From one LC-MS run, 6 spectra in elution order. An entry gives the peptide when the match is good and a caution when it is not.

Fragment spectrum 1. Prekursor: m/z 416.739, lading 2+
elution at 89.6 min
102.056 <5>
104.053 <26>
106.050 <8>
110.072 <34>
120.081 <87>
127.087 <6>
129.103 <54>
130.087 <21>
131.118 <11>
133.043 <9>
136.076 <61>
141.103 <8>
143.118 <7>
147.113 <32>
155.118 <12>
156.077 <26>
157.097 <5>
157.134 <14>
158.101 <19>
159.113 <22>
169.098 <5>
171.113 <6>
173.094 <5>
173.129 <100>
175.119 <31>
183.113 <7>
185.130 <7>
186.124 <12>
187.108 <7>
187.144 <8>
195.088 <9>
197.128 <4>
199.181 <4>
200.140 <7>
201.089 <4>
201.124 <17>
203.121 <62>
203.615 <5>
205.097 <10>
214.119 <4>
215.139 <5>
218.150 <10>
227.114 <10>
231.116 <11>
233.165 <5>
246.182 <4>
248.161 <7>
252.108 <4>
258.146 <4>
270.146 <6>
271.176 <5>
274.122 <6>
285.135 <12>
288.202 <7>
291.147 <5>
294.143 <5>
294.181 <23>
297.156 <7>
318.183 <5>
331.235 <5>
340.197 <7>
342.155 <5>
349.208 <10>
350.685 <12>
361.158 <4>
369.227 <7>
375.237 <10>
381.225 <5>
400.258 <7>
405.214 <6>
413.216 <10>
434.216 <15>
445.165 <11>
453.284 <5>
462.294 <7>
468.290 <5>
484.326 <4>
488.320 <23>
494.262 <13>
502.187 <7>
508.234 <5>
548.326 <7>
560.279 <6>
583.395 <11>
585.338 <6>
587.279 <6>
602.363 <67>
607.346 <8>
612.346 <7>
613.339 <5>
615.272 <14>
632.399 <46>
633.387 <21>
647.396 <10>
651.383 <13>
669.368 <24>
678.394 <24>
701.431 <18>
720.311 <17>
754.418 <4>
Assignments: 104.053 M immonium; 175.119 y1; 203.121 a2; 231.116 b2; 271.176 y2-NH3; 288.202 y2; 375.237 y3; 488.320 y4; 585.338 y5-NH3; 602.363 y5; 701.431 y6
Suggested sequence: MVNISLR
Confidence in the match: highly likely
Matched intensity: 19%
Stretches of unproven order: none

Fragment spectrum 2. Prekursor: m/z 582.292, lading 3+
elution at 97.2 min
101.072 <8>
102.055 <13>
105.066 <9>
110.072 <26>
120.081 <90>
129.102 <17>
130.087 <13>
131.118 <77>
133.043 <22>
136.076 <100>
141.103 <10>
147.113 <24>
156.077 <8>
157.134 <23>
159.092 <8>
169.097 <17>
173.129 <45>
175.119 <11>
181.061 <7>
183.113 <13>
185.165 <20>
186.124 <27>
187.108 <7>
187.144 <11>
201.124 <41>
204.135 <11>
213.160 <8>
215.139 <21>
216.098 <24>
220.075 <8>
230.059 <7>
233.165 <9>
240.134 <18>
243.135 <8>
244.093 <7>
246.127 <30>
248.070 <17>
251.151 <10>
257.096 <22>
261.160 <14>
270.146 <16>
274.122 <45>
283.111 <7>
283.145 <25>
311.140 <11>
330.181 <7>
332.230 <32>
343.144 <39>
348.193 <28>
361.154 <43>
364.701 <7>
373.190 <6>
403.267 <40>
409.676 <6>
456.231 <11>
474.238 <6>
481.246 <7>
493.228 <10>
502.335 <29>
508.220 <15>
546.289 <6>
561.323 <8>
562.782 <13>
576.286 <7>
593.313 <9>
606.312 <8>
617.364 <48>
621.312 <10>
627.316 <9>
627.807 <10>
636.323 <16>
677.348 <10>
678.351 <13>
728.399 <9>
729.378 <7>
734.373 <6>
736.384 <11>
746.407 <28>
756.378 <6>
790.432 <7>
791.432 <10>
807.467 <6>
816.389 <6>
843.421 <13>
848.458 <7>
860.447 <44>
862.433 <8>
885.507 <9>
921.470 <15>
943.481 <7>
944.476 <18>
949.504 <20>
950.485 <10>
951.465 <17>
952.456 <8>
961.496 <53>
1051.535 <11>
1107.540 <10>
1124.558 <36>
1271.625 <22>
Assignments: 102.055 E immonium; 120.081 F immonium; 129.102 y1-H2O; 130.087 y1-NH3; 133.043 C(cam) immonium; 136.076 Y immonium; 147.113 y1; 173.129 int. SL-CO; 183.113 int. SL-H2O; 201.124 int. SL; 216.098 int. TN; 220.075 int. C[Carbamidomethyl]S-CO; 230.059 int. C[Carbamidomethyl]S-H2O; 233.165 int. LF-CO; 244.093 int. NE; 246.127 a2; 248.070 int. C[Carbamidomethyl]S; 261.160 int. LF; 274.122 b2; 283.145 int. FY-CO; 311.140 int. FY; 330.181 int. SLF-H2O; 332.230 y2; 343.144 b3-H2O; 348.193 int. SLF; 361.154 b3; 364.701 y6-H2O^2; 403.267 y3; 456.231 b4-H2O; 474.238 b4; 481.246 y8^2; 502.335 y4; 508.220 int. C[Carbamidomethyl]SLF; 562.782 y9^2; 576.286 precursor-H2O^3; 593.313 a5; 617.364 y5; 621.312 b5; 627.316 y10-H2O^2; 627.807 y10-NH3^2; 636.323 y10^2; 728.399 y6-H2O; 729.378 y6-NH3; 736.384 y12^2; 746.407 y6; 816.389 y13^2; 843.421 y7-NH3; 860.447 y7; 943.481 y8-H2O; 944.476 y8-NH3; 961.496 y8; 1107.540 y9-NH3; 1124.558 y9; 1271.625 y10
Suggested sequence: LC[Carbamidomethyl]SLFYTNEDVAK[Carbamidomethyl]K
Confidence in the match: more likely than not

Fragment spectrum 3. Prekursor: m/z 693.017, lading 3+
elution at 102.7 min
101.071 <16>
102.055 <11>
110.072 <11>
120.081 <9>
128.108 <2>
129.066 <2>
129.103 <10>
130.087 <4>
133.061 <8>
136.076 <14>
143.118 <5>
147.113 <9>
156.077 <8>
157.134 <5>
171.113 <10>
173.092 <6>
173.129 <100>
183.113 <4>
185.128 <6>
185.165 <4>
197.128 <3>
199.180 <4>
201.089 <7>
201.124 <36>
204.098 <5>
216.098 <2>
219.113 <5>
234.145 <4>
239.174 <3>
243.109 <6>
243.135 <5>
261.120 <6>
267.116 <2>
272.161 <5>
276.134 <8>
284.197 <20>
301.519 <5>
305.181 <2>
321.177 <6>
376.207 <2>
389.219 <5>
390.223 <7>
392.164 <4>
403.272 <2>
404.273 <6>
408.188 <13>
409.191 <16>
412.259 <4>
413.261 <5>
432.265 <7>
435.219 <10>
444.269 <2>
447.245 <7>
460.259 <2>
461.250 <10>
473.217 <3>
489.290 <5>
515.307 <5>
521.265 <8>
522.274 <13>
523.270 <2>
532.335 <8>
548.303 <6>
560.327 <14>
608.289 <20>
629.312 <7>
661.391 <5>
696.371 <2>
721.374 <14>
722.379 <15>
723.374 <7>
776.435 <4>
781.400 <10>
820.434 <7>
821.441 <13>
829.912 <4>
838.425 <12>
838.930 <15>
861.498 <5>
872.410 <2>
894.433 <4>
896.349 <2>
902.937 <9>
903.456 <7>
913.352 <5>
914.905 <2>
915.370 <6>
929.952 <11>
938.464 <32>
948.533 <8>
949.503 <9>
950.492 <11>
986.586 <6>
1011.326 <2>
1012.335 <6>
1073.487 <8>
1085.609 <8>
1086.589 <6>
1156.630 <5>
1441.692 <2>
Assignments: 102.055 E immonium; 110.072 H immonium; 120.081 F immonium; 129.103 y1-H2O; 130.087 y1-NH3; 147.113 y1; 173.129 a2; 183.113 b2-H2O; 201.124 b2; 234.145 y2; 272.161 b3; 321.177 y3; 435.219 y4; 548.303 y5; 661.391 y6; 781.400 y15^2; 829.912 y16-NH3^2; 838.425 y16^2; 838.930 y16^2 isotope; 861.498 y8; 894.433 y17-NH3^2; 902.937 y17^2; 929.952 y18-NH3^2; 938.464 y18^2; 948.533 y9; 1156.630 y11
Suggested sequence: TVAENGNSFAHSSLLLNSSK picked at isotope +1
Confidence in the match: almost certain
Matched intensity: 41%
Stretches of unproven order: T1-V2, G6-F9, A10-H11, S13-L14

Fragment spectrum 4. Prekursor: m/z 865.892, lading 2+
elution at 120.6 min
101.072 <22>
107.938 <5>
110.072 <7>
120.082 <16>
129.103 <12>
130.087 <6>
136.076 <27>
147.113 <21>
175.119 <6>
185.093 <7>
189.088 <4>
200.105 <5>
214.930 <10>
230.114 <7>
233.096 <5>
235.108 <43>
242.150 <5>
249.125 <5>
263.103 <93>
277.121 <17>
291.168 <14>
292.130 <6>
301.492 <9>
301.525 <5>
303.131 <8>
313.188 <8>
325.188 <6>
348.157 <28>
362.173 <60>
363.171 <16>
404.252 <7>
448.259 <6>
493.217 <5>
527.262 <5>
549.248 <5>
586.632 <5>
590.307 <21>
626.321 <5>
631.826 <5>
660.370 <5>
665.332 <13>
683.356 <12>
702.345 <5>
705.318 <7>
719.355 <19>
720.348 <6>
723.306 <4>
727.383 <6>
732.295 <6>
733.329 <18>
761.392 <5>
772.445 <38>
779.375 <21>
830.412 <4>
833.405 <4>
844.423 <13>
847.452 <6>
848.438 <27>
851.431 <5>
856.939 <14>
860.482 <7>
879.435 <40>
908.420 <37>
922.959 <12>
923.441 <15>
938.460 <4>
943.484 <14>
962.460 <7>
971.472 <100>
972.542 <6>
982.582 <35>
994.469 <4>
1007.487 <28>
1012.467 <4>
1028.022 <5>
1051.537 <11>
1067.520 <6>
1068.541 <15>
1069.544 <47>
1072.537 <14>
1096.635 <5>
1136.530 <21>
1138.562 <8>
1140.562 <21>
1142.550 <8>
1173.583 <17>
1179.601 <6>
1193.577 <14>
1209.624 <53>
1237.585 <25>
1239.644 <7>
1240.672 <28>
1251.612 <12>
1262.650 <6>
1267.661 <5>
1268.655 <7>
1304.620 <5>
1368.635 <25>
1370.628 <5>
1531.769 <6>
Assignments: 120.082 F immonium; 129.103 y1-H2O; 130.087 y1-NH3; 147.113 y1; 235.108 a2; 263.103 b2; 291.168 y3; 362.173 b3; 404.252 y4; 493.217 b4; 665.332 y7; 723.306 b6; 779.375 y8; 844.423 y9-CH4SO; 908.420 y9; 943.484 y10-CH4SO; 1007.487 y10; 1072.537 y11-CH4SO; 1136.530 y11; 1173.583 y12-CH4SO; 1237.585 y12; 1304.620 y13-CH4SO
Suggested sequence: DFVMTEVENGGM[Oxidation]LGSK picked at isotope +1
Confidence in the match: almost certain
Matched intensity: 33%
Stretches of unproven order: D1-F2, G10-M12, G14-S15

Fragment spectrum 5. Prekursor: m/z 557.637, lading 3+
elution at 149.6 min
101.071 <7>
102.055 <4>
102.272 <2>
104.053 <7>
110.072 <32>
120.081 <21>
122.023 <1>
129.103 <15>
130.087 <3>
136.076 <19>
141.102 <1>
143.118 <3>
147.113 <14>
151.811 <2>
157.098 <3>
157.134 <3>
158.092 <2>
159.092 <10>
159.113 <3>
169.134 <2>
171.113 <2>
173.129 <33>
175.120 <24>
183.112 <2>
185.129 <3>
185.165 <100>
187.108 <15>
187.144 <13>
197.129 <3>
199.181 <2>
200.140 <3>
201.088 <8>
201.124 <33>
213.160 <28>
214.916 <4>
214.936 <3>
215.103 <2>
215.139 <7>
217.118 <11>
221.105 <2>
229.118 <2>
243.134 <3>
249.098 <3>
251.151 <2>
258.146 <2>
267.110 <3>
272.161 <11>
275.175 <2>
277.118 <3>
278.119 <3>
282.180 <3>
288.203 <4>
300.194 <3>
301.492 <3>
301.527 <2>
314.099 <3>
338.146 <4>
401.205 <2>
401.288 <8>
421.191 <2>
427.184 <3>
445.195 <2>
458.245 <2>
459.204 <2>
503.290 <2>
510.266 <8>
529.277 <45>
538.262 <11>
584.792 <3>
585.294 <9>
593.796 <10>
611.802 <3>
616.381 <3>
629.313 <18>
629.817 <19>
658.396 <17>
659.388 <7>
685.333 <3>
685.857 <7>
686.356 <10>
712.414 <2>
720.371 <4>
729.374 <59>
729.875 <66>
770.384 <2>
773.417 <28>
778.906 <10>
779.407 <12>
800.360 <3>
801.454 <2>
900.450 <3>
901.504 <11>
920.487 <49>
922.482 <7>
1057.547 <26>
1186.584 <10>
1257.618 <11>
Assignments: 101.071 Q immonium; 102.055 E immonium; 110.072 H immonium; 120.081 F immonium; 157.134 int. LA-CO; 158.092 y1-NH3; 159.113 int. VS-CO; 173.129 int. SL-CO; 175.120 y1; 183.112 int. SL-H2O; 185.129 int. LA; 185.165 a2; 187.108 int. VS; 201.088 int. AE; 201.124 int. SL; 213.160 b2; 215.139 int. EL-CO; 243.134 int. EL; 249.098 int. EH-H2O; 267.110 int. EH; 272.161 int. SLA; 282.180 b3-H2O; 288.203 y2; 300.194 b3; 338.146 int. AEH; 401.205 int. SLAE; 401.288 y3; 529.277 y8^2; 584.792 y9-H2O^2; 585.294 y9-H2O^2 isotope; 593.796 y9^2; 629.313 y10^2; 629.817 y10^2 isotope; 658.396 y5; 685.857 y11^2; 686.356 y11^2 isotope; 720.371 y12-H2O^2; 729.374 y12^2; 729.875 y12^2 isotope; 770.384 y13-NH3^2; 773.417 y6; 778.906 y13^2; 779.407 y13^2 isotope; 920.487 y7; 1057.547 y8; 1186.584 y9; 1257.618 y10
Suggested sequence: LVSLAEHFDQELLR picked at isotope +1
Confidence in the match: almost certain
Matched intensity: 78%
Stretches of unproven order: Q10-E11

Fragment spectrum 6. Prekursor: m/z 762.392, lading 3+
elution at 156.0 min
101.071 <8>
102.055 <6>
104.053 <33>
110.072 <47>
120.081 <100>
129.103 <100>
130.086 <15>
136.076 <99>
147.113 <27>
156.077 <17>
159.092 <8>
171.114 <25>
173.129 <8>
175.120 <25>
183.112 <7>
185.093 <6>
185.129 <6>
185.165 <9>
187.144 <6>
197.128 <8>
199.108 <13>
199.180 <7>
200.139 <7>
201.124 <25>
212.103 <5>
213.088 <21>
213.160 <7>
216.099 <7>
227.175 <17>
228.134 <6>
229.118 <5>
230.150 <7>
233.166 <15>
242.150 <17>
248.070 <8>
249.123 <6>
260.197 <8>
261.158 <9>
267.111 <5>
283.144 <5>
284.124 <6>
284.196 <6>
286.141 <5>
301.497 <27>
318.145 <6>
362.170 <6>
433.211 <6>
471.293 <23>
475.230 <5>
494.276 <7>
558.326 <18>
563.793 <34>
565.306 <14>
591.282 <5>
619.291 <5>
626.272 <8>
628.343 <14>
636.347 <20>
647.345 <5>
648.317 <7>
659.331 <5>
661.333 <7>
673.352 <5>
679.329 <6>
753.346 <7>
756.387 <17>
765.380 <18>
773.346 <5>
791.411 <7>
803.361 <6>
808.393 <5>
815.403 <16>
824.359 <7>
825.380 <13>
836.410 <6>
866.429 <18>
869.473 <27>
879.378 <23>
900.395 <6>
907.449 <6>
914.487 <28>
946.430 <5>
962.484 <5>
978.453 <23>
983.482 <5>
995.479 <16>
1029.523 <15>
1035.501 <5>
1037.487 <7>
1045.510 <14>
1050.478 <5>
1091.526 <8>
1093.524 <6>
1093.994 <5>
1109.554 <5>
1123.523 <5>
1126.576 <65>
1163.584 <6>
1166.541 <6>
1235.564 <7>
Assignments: 101.071 a2; 102.055 E immonium; 104.053 M immonium; 129.103 y1-H2O; 130.086 y1-NH3; 147.113 y1; 242.150 b3; 260.197 y2; 471.293 y4; 558.326 y5; 563.793 y10^2; 756.387 precursor-NH3^3; 815.403 b9; 1029.523 y9; 1045.510 b11; 1109.554 y10-NH3; 1126.576 y10
Suggested sequence: GALAAGM[Oxidation]QVVMIPDENLSPNLK picked at isotope +1
Confidence in the match: highly likely
Alternatives: GALAAGMQVVM[Oxidation]IPDENLSPNLK picked at isotope +1 - less likely
Positional isomers that this scan does not fully resolve.
Matched intensity: 29%
Stretches of unproven order: G1-L3, A4-V9, V10-M11, D14-L17, P19-N20

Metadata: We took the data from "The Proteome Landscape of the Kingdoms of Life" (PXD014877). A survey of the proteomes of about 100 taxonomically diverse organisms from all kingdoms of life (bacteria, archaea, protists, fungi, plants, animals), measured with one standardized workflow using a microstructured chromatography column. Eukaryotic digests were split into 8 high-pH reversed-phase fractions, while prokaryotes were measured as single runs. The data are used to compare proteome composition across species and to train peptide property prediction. The sample: organism: Gallus gallus; fraction: high-pH fraction 7. The digesting enzyme was trypsin. Instrument: Q Exactive; fragmentation: HCD.